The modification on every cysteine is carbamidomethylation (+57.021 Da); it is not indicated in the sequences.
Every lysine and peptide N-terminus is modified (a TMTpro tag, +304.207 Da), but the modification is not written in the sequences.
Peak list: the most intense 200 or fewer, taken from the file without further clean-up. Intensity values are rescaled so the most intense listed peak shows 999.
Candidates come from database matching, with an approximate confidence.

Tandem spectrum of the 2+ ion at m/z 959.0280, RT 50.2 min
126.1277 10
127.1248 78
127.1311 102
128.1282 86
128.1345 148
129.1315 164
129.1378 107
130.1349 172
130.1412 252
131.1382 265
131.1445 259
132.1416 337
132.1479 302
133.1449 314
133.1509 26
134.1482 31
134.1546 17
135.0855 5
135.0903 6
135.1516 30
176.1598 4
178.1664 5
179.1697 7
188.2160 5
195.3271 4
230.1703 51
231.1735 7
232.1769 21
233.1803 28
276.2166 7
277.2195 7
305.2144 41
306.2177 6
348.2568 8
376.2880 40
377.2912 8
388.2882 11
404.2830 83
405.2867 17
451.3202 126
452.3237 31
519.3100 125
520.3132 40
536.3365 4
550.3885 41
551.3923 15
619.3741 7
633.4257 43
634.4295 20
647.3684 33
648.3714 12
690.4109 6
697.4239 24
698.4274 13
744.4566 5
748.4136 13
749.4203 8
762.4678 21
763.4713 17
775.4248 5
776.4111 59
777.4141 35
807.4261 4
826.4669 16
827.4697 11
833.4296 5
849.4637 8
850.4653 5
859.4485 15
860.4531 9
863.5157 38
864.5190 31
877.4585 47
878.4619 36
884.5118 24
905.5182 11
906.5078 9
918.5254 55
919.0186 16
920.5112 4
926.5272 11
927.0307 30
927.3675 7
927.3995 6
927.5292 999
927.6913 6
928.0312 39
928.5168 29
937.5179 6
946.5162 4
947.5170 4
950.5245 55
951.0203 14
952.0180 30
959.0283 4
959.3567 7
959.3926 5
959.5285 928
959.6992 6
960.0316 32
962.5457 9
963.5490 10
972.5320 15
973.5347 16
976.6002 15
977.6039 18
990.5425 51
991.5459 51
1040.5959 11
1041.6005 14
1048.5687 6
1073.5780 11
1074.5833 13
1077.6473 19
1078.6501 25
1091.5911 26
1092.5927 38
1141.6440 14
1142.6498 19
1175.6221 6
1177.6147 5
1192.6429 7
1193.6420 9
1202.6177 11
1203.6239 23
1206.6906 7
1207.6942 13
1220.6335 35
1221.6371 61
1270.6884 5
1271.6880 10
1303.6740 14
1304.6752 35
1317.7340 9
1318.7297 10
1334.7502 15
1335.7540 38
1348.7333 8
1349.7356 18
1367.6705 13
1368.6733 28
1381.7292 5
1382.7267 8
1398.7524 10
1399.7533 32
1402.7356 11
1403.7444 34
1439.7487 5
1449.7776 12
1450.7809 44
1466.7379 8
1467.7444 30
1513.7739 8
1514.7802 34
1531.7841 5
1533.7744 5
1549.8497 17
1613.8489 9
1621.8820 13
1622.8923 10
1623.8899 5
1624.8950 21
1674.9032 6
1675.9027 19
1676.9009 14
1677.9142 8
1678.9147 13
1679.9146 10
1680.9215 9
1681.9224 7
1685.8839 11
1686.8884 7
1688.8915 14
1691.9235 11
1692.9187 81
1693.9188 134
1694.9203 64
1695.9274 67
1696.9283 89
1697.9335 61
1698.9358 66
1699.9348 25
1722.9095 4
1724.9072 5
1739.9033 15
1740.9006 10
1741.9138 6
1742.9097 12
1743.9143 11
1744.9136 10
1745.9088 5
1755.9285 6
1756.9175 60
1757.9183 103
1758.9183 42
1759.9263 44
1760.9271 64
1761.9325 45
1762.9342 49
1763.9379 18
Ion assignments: y1 +K = 451.3202, y2 +V = 550.3885, y3 +M[Oxidation] = 697.4239, y4 +E = 826.4669, y6 +LT = 1040.5959, y7 +T = 1141.6440, y8 +E = 1270.6884, y9 +Q = 1398.7524, y10 +D = 1513.7739, b1 +V = 404.2830, b2 +D = 519.3100, b3 +Q = 647.3684, b4 +E = 776.4111, b5 +T = 877.4585, b6 +L = 990.5425, b7 +T = 1091.5911, b8 +E = 1220.6335, b9 +M[Oxidation] = 1367.6705, b10 +V = 1466.7379, y3-CH4SO = 633.4257, y4-CH4SO = 762.4678, y5-CH4SO = 863.5157, y6-CH4SO = 976.6002, y7-CH4SO = 1077.6473, y8-CH4SO = 1206.6906, y9-CH4SO = 1334.7502, y9-NH3 = 1381.7292, y10-CH4SO = 1449.7776, b5-H2O = 859.4485, b6-H2O = 972.5320, b7-H2O = 1073.5780, b8-H2O = 1202.6177, b9-CH4SO = 1303.6740, b10-CH4SO = 1402.7356, a1 = 376.2880, a3 = 619.3741, a4 = 748.4136, a5 = 849.4637, a6 = 962.5457, a8 = 1192.6429, precursor-CH4SO^2 = 927.0307, precursor-NH3^2 = 950.5245, precursor^2 = 959.0283, cleaved tag = 305.2144, tag reporter = 126.1277, tag reporter = 127.1248, tag reporter = 127.1311, tag reporter = 128.1282, tag reporter = 128.1345, tag reporter = 129.1315, tag reporter = 129.1378, tag reporter = 130.1349, tag reporter = 130.1412, tag reporter = 131.1382, tag reporter = 131.1445, tag reporter = 132.1416, tag reporter = 132.1479, tag reporter = 133.1449, tag reporter = 133.1509, tag reporter = 134.1482, tag reporter = 134.1546, tag reporter = 135.1516, cleaved tag M+1 = 306.2177, a1 M+1 = 377.2912, b1 M+1 = 405.2867, y1 M+1 = 452.3237, b2 M+1 = 520.3132, y2 M+1 = 551.3923, y3-CH4SO M+1 = 634.4295, b3 M+1 = 648.3714, y3 M+1 = 698.4274, a4 M+1 = 749.4203, y4-CH4SO M+1 = 763.4713, b4 M+1 = 777.4141, y4 M+1 = 827.4697, a5 M+1 = 850.4653, b5-H2O M+1 = 860.4531, y5-CH4SO M+1 = 864.5190, b5 M+1 = 878.4619, precursor-NH3^2 M+1 = 951.0203, a6 M+1 = 963.5490, b6-H2O M+1 = 973.5347, y6-CH4SO M+1 = 977.6039, b6 M+1 = 991.5459, y6 M+1 = 1041.6005, b7-H2O M+1 = 1074.5833, y7 M+1 = 1142.6498, a8 M+1 = 1193.6420, y9-NH3 M+1 = 1382.7267
Matches:
#1 VDQETLTEM[Oxidation]VK (secure)
PTMs: oxidation on M9; Explained intensity: 51%; Neutral mass: 1916.041 Da; Stretches of unproven order: none

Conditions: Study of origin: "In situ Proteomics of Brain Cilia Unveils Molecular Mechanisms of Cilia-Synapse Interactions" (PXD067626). Sample origin: Mus musculus. Proteins were cut into peptides with trypsin. Fragmentation was done with HCD.